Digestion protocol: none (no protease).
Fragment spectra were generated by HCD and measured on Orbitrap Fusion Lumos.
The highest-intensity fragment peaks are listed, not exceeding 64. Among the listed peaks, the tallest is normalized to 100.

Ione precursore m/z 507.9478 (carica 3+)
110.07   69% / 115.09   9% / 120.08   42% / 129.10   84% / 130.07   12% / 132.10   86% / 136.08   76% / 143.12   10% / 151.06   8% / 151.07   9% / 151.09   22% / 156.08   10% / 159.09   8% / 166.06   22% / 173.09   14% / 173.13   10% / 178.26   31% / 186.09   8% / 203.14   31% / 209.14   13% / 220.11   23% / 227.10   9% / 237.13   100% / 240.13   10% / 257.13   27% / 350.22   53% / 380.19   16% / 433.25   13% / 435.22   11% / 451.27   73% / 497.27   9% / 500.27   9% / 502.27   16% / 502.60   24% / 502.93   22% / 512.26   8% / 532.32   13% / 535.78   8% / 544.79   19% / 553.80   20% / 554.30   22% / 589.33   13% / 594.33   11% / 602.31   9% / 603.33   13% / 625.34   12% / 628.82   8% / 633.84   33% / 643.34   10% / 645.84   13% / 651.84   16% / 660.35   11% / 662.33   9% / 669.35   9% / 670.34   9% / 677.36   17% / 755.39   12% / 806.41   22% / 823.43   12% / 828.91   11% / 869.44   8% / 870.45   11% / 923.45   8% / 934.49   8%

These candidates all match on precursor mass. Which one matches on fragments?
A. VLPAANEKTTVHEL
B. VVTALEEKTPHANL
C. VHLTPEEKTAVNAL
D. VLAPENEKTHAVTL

C, sequence VHLTPEEKTAVNAL.

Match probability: 99%
Assignments: 110.07 is imm H | 132.10 is y1 | 173.09 is int TA | 186.09 is int NA | 203.14 is y2 | 209.14 is a2 | 227.10 is int PE | 237.13 is b2 | 350.22 is b3 | 433.25 is b4-18 | 451.27 is b4 | 502.27 is precursor-17^3+ | 502.60 is precursor-17^3+ 13C | 544.79 is b10-18^2+ | 553.80 is b10^2+ | 554.30 is b10^2+ 13C | 594.33 is b11-18^2+ | 603.33 is b11^2+ | 651.84 is b12-17^2+ | 660.35 is b12^2+ | 677.36 is b6 | 806.41 is b7 | 934.49 is b8